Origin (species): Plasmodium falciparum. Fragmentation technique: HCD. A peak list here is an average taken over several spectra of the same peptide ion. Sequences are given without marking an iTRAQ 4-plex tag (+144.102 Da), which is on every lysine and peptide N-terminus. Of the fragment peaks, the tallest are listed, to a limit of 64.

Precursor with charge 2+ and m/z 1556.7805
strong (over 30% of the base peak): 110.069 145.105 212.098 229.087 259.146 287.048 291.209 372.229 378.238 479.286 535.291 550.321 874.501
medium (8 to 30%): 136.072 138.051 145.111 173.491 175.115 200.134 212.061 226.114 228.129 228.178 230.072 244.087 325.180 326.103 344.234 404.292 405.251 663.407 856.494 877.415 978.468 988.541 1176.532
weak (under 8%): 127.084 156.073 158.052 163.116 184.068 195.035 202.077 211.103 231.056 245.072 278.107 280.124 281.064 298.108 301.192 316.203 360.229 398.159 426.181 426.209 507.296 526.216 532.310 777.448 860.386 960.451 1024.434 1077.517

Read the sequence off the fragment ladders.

The precursor m/z of 1556.7805 at charge 2+ translates to a neutral mass of 3111.546 Da.

The y-ion series, read from the C-terminus, with a start of 19.018 (water plus a proton):
y1 291.209: +272.191 = K(+144.10)
y2 378.238: +87.029 = S
y3 479.286: +101.048 = T
y4 550.321: +71.035 = A
y5 663.407: +113.086 = L/I
y6 777.448: +114.041 = N
y7 874.501: +97.053 = P
y8 988.541: +114.040 = N
Mass difference, last y ion to MH+: 2124.01 = an unread stretch

Stepping through the b ions from the N-terminus, beginning from a proton (1.007):
b1 259.146: +258.139 = N with the terminal +144.10
b2 372.229: +113.083 = L/I
b3 535.291: +163.062 = Y
b 877.415: +342.124 = an unread stretch
b 978.468: +101.053 = T
b 1077.517: +99.049 = V

Given the precursor mass, the b ion at 1077.517 and the y ion at 988.541 break bonds that are 1047.50 apart: an unread stretch

Sequence with mass gaps: NLY[342.124]TV[1047.50]NPNLATSK. I and L are not distinguished.

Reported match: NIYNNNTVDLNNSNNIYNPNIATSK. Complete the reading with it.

342.124 Da is NNN, whose residues add up to 342.129.
1047.50 Da is DLNNSNNIY, whose residues add up to 1047.462.
Peptide mass: 3111.546 Da (calculated).

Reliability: near certain, 99%
Fragment matches: 291.209 [y(1)]; 378.238 [y(2)]; 479.286 [y(3)]; 550.321 [y(4)]; 663.407 [y(5)]; 777.448 [y(6)]; 874.501 [y(7)]; 988.541 [y(8)]; 259.146 [b(1)]; 372.229 [b(2)]; 535.291 [b(3)]; 877.415 [b(6)]; 978.468 [b(7)]; 1077.517 [b(8)]; 360.229 [y(2)-H2O]; 532.310 [y(4)-H2O]; 856.494 [y(7)-H2O]; 860.386 [b(6)-NH3]; 960.451 [b(7)-H2O]; 344.234 [a(2)]; 507.296 [a(3)]; 184.068 [internal NS-H2O]; 200.134 [internal LN-CO]; 202.077 [internal NS]; 212.098 [internal NP]; 228.129 [internal LN]; 229.087 [internal NN]; 278.107 [internal YN]; 325.180 [internal PNI]; 136.072 [Y immonium]; 145.105 [tag ion]